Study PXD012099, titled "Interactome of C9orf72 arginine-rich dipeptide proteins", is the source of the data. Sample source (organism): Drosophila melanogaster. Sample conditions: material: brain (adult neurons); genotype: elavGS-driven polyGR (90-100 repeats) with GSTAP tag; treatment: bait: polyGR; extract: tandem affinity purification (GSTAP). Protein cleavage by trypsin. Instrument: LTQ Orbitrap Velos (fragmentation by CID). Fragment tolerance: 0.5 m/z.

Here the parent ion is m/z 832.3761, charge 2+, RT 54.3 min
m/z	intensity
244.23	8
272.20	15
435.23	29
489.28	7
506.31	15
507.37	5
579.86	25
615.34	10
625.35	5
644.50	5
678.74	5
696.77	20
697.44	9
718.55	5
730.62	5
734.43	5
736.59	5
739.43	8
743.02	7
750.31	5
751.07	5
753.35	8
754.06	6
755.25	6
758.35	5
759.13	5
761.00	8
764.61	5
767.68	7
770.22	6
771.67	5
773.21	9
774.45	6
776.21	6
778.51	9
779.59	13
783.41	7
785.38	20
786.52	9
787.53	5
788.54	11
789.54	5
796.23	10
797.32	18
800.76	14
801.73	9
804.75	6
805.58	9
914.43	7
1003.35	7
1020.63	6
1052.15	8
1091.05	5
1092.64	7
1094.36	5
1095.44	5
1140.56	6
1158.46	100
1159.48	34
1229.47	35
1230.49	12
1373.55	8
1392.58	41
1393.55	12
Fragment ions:
* 244.23 = a2
* 272.20 = b2
* 435.23 = b3
* 489.28 = b4-17
* 506.31 = b4
* 507.37 = b4 isotope
* 579.86 = y9(2+)
* 615.34 = y10(2+)
* 625.35 = y5
* 696.77 = y11(2+)
* 750.31 = b6
* 753.35 = y12(2+)
* 785.38 = y6
* 786.52 = y6 isotope
* 914.43 = y7
* 1158.46 = y9
* 1159.48 = y9 isotope
* 1229.47 = y10
* 1230.49 = y10 isotope
* 1392.58 = y11
* 1393.55 = y11 isotope
Ranking:
1. (cam)-TLYAPFEC(cam)TTTM(ox)R (confidence 75%)